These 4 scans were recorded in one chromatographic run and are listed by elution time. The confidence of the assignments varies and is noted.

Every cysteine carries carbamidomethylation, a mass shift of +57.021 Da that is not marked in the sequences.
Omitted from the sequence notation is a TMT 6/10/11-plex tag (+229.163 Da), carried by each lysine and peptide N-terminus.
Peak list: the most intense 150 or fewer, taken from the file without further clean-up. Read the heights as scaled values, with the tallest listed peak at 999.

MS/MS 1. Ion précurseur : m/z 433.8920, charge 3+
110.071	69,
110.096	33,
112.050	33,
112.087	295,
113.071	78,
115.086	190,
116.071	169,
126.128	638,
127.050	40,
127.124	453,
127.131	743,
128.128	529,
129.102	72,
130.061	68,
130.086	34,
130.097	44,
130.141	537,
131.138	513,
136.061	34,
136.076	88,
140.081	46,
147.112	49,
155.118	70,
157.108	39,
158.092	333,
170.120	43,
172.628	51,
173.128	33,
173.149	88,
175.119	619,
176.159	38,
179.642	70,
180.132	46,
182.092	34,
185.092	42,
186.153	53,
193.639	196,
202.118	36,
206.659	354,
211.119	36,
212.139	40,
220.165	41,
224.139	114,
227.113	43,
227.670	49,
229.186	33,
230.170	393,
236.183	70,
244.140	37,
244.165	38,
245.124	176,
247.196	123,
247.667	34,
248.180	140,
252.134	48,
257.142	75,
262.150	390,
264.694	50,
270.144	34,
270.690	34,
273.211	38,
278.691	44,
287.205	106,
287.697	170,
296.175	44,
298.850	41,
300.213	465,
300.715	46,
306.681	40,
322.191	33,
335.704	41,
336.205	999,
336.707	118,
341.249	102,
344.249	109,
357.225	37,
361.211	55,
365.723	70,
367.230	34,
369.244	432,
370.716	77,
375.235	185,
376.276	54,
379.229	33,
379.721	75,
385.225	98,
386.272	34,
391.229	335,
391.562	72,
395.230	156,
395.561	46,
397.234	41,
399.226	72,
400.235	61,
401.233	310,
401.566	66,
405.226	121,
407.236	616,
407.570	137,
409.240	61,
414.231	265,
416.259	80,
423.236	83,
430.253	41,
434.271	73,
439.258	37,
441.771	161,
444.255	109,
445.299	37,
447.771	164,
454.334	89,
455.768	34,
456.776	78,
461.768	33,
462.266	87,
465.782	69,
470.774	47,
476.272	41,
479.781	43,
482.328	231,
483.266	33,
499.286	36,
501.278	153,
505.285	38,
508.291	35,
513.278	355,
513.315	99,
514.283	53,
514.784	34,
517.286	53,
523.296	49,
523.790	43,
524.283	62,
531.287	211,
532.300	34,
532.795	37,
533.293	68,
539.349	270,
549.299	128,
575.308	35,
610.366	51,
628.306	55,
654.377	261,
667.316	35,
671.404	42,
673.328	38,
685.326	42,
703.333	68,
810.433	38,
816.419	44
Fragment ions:
175.119	y1 +R
262.150	y2 +S
375.235	y3 +L
462.266	y4 +S
386.272	b1 +R
193.639	b1 2+
278.691	b3 2+ +LG
671.404	b4 +D
336.205	b4 2+
157.108	y1-H2O
158.092	y1-NH3
244.140	y2-H2O
245.124	y2-NH3
357.225	y3-H2O
444.255	y4-H2O
531.287	y5-H3PO4
703.333	y7-H3PO4
816.419	y8-H3PO4
482.328	b2-NH3
539.349	b3-NH3
654.377	b4-NH3
370.716	b5-H3PO4 2+
414.231	b6-H3PO4 2+
470.774	b7-H3PO4 2+
401.233	p-H3PO4 3+
112.087	imm(R-NH3)
230.170	whole tag
126.128	reporter ion
127.124	reporter ion
127.131	reporter ion
128.128	reporter ion
130.141	reporter ion
131.138	reporter ion
336.707	b4 2+ isotope
401.566	p-H3PO4 3+ isotope
Interpretation: RLGDS[Phospho]SLSR - fair or RLGDSS[Phospho]LSR - speculative
Positional isomers that this scan does not fully resolve.
Protein match: Eukaryotic translation initiation factor 3 subunit A (EIF3A, Q14152)
Protein positions: 877-885
Species: Homo sapiens

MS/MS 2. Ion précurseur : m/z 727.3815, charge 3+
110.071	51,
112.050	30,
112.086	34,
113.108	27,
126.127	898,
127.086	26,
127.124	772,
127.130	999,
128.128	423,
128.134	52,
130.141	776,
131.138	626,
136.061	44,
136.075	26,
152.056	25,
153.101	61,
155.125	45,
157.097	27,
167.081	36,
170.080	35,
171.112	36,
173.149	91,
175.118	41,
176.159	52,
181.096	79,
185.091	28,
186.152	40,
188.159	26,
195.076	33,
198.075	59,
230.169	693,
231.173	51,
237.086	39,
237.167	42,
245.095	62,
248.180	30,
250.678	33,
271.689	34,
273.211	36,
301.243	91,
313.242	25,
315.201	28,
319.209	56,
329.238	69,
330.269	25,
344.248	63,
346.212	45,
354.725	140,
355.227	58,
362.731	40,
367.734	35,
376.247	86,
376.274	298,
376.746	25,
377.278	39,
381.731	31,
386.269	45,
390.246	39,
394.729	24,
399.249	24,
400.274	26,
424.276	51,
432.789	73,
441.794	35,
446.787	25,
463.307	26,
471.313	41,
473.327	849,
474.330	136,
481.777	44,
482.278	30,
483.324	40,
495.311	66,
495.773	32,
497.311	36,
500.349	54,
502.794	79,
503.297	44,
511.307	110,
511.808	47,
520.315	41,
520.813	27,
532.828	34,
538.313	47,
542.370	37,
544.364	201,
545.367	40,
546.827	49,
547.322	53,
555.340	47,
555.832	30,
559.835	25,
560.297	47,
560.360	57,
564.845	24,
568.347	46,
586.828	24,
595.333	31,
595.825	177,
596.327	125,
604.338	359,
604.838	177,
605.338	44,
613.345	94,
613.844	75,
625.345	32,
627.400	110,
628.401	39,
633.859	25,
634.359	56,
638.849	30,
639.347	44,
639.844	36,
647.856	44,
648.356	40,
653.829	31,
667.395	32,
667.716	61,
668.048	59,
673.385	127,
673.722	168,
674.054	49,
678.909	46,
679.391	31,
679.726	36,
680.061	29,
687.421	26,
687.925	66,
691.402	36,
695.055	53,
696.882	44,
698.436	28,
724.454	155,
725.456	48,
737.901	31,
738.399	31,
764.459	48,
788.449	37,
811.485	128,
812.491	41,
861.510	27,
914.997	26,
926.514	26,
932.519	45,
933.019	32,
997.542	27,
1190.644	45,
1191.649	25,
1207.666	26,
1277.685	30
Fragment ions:
376.274	y1 +K
473.327	y2 +P
237.167	y2 2+
544.364	y3 +A
691.402	y4 +M[Oxidation]
788.449	y5 +P
394.729	y5 2+
386.269	b1 +R
542.370	b2 +R
271.689	b2 2+
495.773	b6 2+
560.297	b7 2+ +E
627.400	y4-CH4SO
673.385	y4-H2O
724.454	y5-CH4SO
362.731	y5-CH4SO 2+
811.485	y6-CH4SO
926.514	y7-CH4SO
997.542	y8-CH4SO
354.725	b4-H3PO4 2+
390.246	b5-H3PO4 2+
446.787	b6-H3PO4 2+
511.307	b7-H3PO4 2+
546.827	b8-H3PO4 2+
1207.666	b9-H3PO4
604.338	b9-H3PO4 2+
647.856	b10-H3PO4 2+
112.086	imm(R-NH3)
230.169	whole tag
126.127	reporter ion
127.124	reporter ion
127.130	reporter ion
128.128	reporter ion
128.134	reporter ion
130.141	reporter ion
131.138	reporter ion
231.173	whole tag isotope
355.227	b4-H3PO4 2+ isotope
377.278	y1 isotope
474.330	y2 isotope
511.808	b7-H3PO4 2+ isotope
545.367	y3 isotope
604.838	b9-H3PO4 2+ isotope
605.338	b9-H3PO4 2+ 2nd isotope
628.401	y4-CH4SO isotope
648.356	b10-H3PO4 2+ isotope
725.456	y5-CH4SO isotope
812.491	y6-CH4SO isotope
Interpretation: RRPS[Phospho]ALEADSPM[Oxidation]APK - firm
Protein match: Kinesin-like protein KIF18B (KIF18B, Q86Y91)
Protein positions: 630-644
Species: Homo sapiens

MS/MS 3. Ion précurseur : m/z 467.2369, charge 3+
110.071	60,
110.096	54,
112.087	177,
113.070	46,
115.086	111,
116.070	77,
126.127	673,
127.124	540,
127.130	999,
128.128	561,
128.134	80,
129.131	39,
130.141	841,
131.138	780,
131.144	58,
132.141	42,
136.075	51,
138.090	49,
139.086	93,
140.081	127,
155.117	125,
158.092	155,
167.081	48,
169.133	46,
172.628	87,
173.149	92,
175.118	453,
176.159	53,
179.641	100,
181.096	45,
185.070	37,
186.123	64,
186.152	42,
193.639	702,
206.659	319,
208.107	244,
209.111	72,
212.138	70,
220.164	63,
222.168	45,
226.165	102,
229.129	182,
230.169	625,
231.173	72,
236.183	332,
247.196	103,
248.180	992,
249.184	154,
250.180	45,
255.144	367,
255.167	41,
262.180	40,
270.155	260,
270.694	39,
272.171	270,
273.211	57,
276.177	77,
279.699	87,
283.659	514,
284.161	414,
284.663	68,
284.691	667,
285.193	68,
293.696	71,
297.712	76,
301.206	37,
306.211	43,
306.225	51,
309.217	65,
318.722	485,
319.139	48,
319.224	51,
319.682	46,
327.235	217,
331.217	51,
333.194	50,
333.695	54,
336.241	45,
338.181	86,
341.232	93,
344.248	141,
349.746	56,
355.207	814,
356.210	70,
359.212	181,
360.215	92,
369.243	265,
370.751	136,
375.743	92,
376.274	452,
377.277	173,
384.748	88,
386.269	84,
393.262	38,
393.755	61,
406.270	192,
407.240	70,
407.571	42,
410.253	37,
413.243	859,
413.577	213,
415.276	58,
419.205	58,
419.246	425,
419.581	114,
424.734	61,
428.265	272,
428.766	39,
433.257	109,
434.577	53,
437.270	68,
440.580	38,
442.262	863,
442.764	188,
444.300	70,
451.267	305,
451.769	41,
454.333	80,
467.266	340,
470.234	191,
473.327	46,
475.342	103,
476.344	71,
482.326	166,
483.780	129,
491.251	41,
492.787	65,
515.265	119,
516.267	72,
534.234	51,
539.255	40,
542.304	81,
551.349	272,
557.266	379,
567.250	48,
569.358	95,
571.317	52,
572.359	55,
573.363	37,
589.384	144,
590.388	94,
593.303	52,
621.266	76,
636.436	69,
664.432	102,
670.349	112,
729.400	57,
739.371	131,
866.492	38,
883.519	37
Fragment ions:
175.118	y1 +R
272.171	y2 +P
419.205	y3 +M[Oxidation]
534.234	y4 +D
621.266	y5 +S
386.269	b1 +R
193.639	b1 2+
250.180	b2 2+ +I
491.251	b6 2+
158.092	y1-NH3
255.144	y2-NH3
355.207	y3-CH4SO
470.234	y4-CH4SO
557.266	y5-CH4SO
670.349	y6-CH4SO
482.326	b2-NH3
284.691	b3-H3PO4 2+
341.232	b4-H3PO4 2+
384.748	b5-H3PO4 2+
424.734	b5-H2O 2+
883.519	b6-H3PO4
442.262	b6-H3PO4 2+
434.577	p-H3PO4 3+
112.087	imm(R-NH3)
230.169	whole tag
126.127	reporter ion
127.124	reporter ion
127.130	reporter ion
128.128	reporter ion
128.134	reporter ion
129.131	reporter ion
130.141	reporter ion
131.138	reporter ion
131.144	reporter ion
132.141	reporter ion isotope
231.173	whole tag isotope
285.193	b3-H3PO4 2+ isotope
356.210	y3-CH4SO isotope
442.764	b6-H3PO4 2+ isotope
Interpretation: RIS[Phospho]LSDM[Oxidation]PR - good
Protein match: MYND-type zinc finger-containing chromatin reader ZMYND8 (ZMYND8, Q9ULU4)
Protein positions: 423-431
Species: Homo sapiens

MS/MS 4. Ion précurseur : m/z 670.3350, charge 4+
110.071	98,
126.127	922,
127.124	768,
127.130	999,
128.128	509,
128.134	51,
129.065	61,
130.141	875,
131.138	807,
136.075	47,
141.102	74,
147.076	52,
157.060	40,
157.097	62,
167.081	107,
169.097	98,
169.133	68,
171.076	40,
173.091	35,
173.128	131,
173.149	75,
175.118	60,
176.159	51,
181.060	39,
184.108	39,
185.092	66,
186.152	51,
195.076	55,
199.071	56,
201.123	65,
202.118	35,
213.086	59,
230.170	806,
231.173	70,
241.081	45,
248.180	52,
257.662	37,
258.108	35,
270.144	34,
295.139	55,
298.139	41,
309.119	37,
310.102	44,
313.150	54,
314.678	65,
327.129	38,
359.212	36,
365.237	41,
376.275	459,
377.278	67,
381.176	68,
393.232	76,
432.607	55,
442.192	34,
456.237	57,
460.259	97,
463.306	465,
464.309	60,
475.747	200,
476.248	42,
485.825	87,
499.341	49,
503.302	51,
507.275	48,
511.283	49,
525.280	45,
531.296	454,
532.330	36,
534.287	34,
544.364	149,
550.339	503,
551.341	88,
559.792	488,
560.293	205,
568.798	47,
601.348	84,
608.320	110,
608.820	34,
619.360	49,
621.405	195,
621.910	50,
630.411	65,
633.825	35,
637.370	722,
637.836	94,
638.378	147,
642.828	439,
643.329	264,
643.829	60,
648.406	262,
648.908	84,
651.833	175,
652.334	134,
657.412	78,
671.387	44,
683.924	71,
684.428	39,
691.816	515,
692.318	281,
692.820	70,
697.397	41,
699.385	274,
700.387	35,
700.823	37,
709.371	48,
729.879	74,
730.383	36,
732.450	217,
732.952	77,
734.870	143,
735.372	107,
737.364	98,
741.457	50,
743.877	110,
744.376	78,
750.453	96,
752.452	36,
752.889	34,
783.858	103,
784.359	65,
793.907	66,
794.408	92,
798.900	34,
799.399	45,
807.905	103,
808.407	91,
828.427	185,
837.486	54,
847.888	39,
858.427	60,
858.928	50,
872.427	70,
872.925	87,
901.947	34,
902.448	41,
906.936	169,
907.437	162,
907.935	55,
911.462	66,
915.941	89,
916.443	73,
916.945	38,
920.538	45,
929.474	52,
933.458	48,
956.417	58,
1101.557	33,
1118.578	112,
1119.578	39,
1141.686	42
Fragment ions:
376.275	y1 +K
463.306	y2 +S
550.339	y3 +S
637.370	y4 +S
750.453	y5 +L
837.486	y6 +S
393.232	b1 +Y
507.275	b2 +N
608.320	b3 +T
737.364	b4 +E
475.747	b6 2+ +GR
525.280	b7 2+ +V
700.823	b10 2+ +S[Phospho]PS
532.330	y3-H2O
619.360	y4-H2O
732.450	y5-H2O
933.458	b6-NH3
1118.578	b8-H3PO4
559.792	b8-H3PO4 2+
651.833	b10-H3PO4 2+
691.816	b10-H2O 2+
743.877	b12-H3PO4 2+
783.858	b12-H2O 2+
807.905	b13-H3PO4 2+
847.888	b13-H2O 2+
872.427	b14-H3PO4 2+
915.941	b15-H3PO4 2+
956.417	b15-NH3 2+
365.237	a1
709.371	a4
157.097	internal PS-CO
167.081	internal PS-H2O
173.128	internal SL-CO
185.092	internal PS
201.123	internal SL
258.108	internal QE
295.139	internal PSQ-H2O
313.150	internal PSQ
442.192	internal PSQE
136.075	imm(Y)
230.170	whole tag
126.127	reporter ion
127.124	reporter ion
127.130	reporter ion
128.128	reporter ion
128.134	reporter ion
130.141	reporter ion
131.138	reporter ion
231.173	whole tag isotope
377.278	y1 isotope
464.309	y2 isotope
476.248	b6 2+ isotope
551.341	y3 isotope
560.293	b8-H3PO4 2+ isotope
638.378	y4 isotope
652.334	b10-H3PO4 2+ isotope
692.318	b10-H2O 2+ isotope
692.820	b10-H2O 2+ 2nd isotope
744.376	b12-H3PO4 2+ isotope
784.359	b12-H2O 2+ isotope
808.407	b13-H3PO4 2+ isotope
872.925	b14-H3PO4 2+ isotope
916.443	b15-H3PO4 2+ isotope
916.945	b15-H3PO4 2+ 2nd isotope
1119.578	b8-H3PO4 isotope
Interpretation: YNTEGRVS[Phospho]PSPSQESLSSSK - good or YNTEGRVSPS[Phospho]PSQESLSSSK - speculative
Positional isomers that this scan does not fully resolve.
Protein match: WD repeat-containing protein 44 (WDR44, Q5JSH3)
Protein positions: 554-573
Species: Homo sapiens

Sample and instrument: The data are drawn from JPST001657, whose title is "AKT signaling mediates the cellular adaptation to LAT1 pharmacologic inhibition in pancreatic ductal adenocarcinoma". In terms of species, the sample is from Homo sapiens. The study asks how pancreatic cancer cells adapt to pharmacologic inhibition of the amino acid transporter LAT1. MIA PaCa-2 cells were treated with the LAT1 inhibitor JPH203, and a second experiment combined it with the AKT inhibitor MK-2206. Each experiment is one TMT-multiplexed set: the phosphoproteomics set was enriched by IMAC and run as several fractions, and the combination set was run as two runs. The protease used was trypsin. Analysis was carried out on Q Exactive.